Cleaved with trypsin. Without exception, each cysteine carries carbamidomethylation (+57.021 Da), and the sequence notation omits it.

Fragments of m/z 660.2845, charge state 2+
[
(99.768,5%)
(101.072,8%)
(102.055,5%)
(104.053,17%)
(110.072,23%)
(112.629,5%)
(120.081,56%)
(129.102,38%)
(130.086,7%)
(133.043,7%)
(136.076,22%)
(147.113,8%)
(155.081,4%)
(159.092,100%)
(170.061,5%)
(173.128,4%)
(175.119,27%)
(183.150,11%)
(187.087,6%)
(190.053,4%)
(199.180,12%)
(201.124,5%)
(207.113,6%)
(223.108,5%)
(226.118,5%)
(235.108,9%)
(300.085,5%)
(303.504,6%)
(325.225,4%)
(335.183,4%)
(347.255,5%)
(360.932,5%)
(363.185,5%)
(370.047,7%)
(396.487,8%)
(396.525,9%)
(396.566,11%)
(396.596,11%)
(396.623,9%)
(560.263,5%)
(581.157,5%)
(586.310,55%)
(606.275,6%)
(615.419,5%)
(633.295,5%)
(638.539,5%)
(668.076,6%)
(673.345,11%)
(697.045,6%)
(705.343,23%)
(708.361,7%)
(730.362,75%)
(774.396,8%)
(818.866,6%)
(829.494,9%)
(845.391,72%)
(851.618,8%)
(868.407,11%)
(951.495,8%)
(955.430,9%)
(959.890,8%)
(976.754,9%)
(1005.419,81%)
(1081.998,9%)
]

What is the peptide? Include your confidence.
GAWCDGSPQWR (high, 99%)

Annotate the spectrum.
101.072,a2
133.043,immonium C(cam)
159.092,immonium W
175.119,y1
226.118,internal PQ
586.310,y4
673.345,y5
730.362,y6
845.391,y7
1005.419,y8

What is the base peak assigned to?
m/z 159.092 represents immonium W, namely the immonium ion of tryptophan.

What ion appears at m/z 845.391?
m/z 845.391 represents y7, namely the last 7 residues (DGSPQWR), charge 1+.